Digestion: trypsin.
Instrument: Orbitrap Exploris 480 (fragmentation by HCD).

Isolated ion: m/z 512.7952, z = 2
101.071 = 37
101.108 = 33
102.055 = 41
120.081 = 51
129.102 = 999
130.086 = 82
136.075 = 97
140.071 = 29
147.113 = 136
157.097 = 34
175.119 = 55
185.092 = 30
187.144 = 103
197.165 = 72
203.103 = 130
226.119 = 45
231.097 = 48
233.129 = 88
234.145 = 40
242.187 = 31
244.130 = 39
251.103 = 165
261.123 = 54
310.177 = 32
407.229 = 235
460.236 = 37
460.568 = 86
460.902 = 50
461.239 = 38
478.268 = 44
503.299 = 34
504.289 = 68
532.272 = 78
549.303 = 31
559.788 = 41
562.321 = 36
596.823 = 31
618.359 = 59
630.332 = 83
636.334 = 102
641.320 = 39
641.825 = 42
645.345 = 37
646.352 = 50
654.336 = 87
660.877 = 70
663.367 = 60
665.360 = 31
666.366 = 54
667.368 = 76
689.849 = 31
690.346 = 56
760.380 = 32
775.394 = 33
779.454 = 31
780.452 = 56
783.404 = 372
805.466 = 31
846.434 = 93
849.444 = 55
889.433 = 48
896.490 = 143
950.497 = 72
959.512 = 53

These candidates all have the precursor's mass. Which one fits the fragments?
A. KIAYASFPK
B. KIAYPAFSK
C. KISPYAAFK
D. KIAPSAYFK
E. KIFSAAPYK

KIFSAAPYK, choice E.

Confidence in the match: very high, 99%
Peak annotations: 101.108 -> a1, 120.081 -> F immonium, 129.102 -> y1-H2O, 130.086 -> y1-NH3, 136.075 -> Y immonium, 147.113 -> y1, 242.187 -> b2, 310.177 -> y2, 407.229 -> y3, 461.239 -> y4-NH3, 478.268 -> y4, 532.272 -> y5-NH3, 549.303 -> y5, 618.359 -> b6, 636.334 -> y6, 783.404 -> y7, 896.490 -> y8
Another precursor seems to contribute: TEDGGKTWTSAGLSK (3+, m/z 513.25): 231.097 -> b2, 234.145 -> y2, 562.321 -> y6, 663.367 -> y7, 849.444 -> y8, 950.497 -> y9